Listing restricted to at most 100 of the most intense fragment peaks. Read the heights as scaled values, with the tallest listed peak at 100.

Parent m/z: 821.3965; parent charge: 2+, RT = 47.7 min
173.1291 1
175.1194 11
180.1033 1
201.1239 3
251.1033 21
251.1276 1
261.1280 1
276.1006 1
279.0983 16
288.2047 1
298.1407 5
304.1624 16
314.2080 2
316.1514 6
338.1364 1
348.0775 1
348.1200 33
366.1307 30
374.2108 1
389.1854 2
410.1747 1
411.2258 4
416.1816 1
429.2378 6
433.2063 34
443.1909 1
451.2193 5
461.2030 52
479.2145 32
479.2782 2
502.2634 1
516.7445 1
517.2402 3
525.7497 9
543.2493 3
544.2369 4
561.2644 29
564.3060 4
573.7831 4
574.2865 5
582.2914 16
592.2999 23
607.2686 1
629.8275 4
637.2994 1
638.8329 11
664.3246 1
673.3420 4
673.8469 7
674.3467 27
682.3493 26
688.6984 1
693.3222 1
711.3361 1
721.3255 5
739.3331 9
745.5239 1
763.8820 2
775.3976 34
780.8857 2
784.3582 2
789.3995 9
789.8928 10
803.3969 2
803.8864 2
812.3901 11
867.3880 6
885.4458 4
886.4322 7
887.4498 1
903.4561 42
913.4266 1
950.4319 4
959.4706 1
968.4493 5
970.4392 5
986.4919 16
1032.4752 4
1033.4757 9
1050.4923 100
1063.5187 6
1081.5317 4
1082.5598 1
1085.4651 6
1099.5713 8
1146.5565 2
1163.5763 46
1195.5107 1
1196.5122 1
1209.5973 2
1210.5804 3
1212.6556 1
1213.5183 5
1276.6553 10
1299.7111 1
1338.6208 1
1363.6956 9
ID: DYSLIM(ox)QTLQEER
Reliability: firm
Close rivals: nothing close
Molecular formula: C69H112N18O26S | Bonds covered: 12 of 12 | Protein match: Transmembrane and coiled-coil domains protein 1 (TMCC1, O94876) | Location: 490-502 | Organism: Homo sapiens | Measured neutral mass: 1640.778 Da
Peaks accounted for: 173.13 -> int. SL-CO; 175.12 -> y1; 201.12 -> int. SL; 251.10 -> a2; 261.13 -> int. IM(ox); 276.10 -> int. M(ox)Q; 279.10 -> b2; 304.16 -> y2; 314.21 -> int. SLI; 338.14 -> a3; 348.12 -> b3-H2O; 366.13 -> b3; 374.21 -> int. LIM(ox); 389.19 -> int. IM(ox)Q; 416.18 -> y3-NH3; 433.21 -> y3; 451.22 -> a4; 461.20 -> b4-H2O; 479.21 -> b4; 516.74 -> y8-H2O^2+; 517.24 -> y8-NH3^2+; 525.75 -> y8^2+; 543.25 -> y4-H2O; 544.24 -> y4-NH3; 561.26 -> y4; 564.31 -> a5; 573.78 -> y9-NH3^2+; 574.29 -> b5-H2O; 582.29 -> y9^2+; 592.30 -> b5; 629.83 -> y10-H2O^2+; 638.83 -> y10^2+; 673.34 -> y11-H2O^2+; 673.85 -> y11-H2O^2+ 13C; 674.35 -> y5; 682.35 -> y11^2+; 711.34 -> a6; 721.33 -> b6-H2O; 739.33 -> b6; 763.88 -> y12^2+; 775.40 -> y6; 789.40 -> precursor-CH4SO^2+; 803.40 -> b7-CH4SO; 812.39 -> precursor-H2O^2+; 867.39 -> b7; 885.45 -> y7-H2O; 886.43 -> y7-NH3; 903.46 -> y7; 950.43 -> b8-H2O; 968.45 -> b8; 986.49 -> y8-CH4SO; 1032.48 -> y8-H2O; 1050.49 -> y8; 1063.52 -> b9-H2O; 1081.53 -> b9; 1099.57 -> y9-CH4SO; 1146.56 -> y9-NH3; 1163.58 -> y9; 1212.66 -> y10-CH4SO; 1276.66 -> y10; 1338.62 -> b11; 1363.70 -> y11

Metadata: The sample originates from Homo sapiens. The protease used was trypsin. Tandem mass spectra were obtained by HCD.